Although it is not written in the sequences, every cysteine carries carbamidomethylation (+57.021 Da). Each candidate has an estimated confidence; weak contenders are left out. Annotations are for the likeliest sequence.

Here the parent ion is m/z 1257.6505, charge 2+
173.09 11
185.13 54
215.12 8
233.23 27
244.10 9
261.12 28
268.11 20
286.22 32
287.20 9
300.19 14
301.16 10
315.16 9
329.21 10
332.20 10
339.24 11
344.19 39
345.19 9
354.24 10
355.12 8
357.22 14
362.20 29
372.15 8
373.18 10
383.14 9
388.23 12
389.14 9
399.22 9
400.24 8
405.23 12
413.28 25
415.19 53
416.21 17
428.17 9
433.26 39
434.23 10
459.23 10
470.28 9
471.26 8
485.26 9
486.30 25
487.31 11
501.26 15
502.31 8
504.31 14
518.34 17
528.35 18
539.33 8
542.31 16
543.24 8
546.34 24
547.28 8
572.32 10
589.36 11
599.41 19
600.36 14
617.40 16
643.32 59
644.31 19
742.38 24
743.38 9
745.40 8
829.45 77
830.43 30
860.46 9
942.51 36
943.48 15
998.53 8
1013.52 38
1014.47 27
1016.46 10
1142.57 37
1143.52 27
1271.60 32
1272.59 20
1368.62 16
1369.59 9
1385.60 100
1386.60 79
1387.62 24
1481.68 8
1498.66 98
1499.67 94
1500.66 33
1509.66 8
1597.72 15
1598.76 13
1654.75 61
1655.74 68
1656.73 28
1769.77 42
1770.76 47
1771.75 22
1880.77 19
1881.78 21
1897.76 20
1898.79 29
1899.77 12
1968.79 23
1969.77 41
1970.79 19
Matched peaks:
185.13,y1 +R(+10.01)
300.19,y2 +D
413.28,y3 +L
542.31,y4 +E
643.32,y5 +T
742.38,y6 +V
829.45,y7 +S
942.51,y8 +L
1013.52,y9 +A
1142.57,y10 +E
1271.60,y11 +E
1385.60,y12 +N
1498.66,y13 +I
1597.72,y14 +V
1654.75,y15 +G
1769.77,y16 +D
261.12,b2 +FL
362.20,b3 +T
433.26,b4 +A
546.34,b5 +L
617.40,b6 +A
745.40,b7 +Q
860.46,b8 +D
1016.46,b10 +GV
1368.62,y12-NH3
1481.68,y13-NH3
344.19,b3-H2O
415.19,b4-H2O
528.35,b5-H2O
599.41,b6-H2O
998.53,b10-H2O
233.23,a2
405.23,a4
518.34,a5
589.36,a6
416.21,b4-H2O isotope
434.23,b4 isotope
543.24,y4 isotope
547.28,b5 isotope
644.31,y5 isotope
743.38,y6 isotope
830.43,y7 isotope
943.48,y8 isotope
1014.47,y9 isotope
1143.52,y10 isotope
1272.59,y11 isotope
1369.59,y12-NH3 isotope
1386.60,y12 isotope
1499.67,y13 isotope
1598.76,y14 isotope
1655.74,y15 isotope
1770.76,y16 isotope
Peptide candidates:
1) FLTALAQDGVINEEALSVTELDR(+10.01): firm
PTMs: a heavy SILAC label on R23 | Chemical formula: C103[13C]6H178N24[15N]4O39 | Calculated mass: 2513.2889 Da | Backbone bonds with an ion: 21 of 22 | Protein: Programmed cell death 6-interacting protein (PDCD6IP, Q8WUM4) | Protein positions: 584-606

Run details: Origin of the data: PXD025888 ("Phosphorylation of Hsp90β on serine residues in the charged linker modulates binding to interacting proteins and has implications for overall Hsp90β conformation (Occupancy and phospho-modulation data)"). This one is from Homo sapiens. Mass spectrometer used: Orbitrap Fusion. Fragment m/z values are accurate only to about 0.5.